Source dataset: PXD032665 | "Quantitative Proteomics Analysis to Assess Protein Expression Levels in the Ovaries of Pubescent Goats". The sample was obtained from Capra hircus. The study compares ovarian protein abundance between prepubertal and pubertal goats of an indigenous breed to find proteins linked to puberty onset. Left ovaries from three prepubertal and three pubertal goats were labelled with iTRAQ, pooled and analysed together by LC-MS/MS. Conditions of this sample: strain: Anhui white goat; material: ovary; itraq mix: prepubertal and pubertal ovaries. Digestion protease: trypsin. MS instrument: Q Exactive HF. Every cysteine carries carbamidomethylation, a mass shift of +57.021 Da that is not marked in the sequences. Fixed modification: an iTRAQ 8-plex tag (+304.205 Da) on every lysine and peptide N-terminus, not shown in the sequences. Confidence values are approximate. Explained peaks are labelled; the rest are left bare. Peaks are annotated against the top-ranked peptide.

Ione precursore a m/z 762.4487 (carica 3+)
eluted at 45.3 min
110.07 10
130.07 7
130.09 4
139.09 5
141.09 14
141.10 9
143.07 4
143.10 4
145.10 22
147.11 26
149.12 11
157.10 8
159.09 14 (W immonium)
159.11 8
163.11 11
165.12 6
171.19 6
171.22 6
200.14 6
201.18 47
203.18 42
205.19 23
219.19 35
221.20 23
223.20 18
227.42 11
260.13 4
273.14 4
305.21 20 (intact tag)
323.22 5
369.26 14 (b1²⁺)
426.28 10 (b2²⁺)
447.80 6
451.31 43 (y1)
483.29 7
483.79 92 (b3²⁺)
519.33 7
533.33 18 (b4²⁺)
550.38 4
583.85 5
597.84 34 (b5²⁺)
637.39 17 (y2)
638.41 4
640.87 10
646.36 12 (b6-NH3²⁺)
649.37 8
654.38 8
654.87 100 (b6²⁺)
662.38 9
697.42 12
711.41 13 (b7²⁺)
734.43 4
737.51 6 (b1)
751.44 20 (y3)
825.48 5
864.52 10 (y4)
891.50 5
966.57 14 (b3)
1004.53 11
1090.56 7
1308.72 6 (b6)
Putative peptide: KNDVENILNWK, probability 99%
Theoretical neutral mass: 2284.3307 Da
Explained intensity: 47%
Observed mass: 2284.324 Da
Residues whose order the peaks leave open: none